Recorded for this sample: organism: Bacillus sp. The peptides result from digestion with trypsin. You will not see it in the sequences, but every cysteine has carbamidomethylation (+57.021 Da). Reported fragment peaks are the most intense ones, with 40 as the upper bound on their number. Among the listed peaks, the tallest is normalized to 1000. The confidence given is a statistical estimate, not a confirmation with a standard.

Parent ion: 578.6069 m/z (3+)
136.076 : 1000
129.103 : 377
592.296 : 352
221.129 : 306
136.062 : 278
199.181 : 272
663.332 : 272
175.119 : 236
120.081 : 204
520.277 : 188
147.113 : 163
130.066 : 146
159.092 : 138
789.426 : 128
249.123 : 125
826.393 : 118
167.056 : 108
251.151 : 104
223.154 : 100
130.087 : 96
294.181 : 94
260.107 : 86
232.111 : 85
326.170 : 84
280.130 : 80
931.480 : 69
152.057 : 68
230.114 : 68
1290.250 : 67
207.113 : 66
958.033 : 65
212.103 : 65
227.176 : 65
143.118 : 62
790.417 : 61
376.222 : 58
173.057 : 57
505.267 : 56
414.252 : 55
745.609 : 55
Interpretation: TFVCVETAYASETQK - 99%
PTMs: only the fixed ones
Theoretical neutral mass: 1732.7978 Da
Matched intensity: 56%
Bonds covered: 7 of 14
Observed mass: 1732.799 Da
Order not fixed by the main ion series: T1-F2, V3-A8, T13-Q14
Marked peaks: y1 at 147.11, y3 at 376.22, y4 at 505.27, y5 at 592.30, y6 at 663.33, y7 at 826.39, b2 at 249.12, y1-H2O at 129.10, y1-NH3 at 130.09, a2 at 221.13, internal TQ-H2O at 212.10, internal TQ at 230.11, internal VC-CO at 232.11, internal VC at 260.11, immonium F at 120.08, immonium Y at 136.08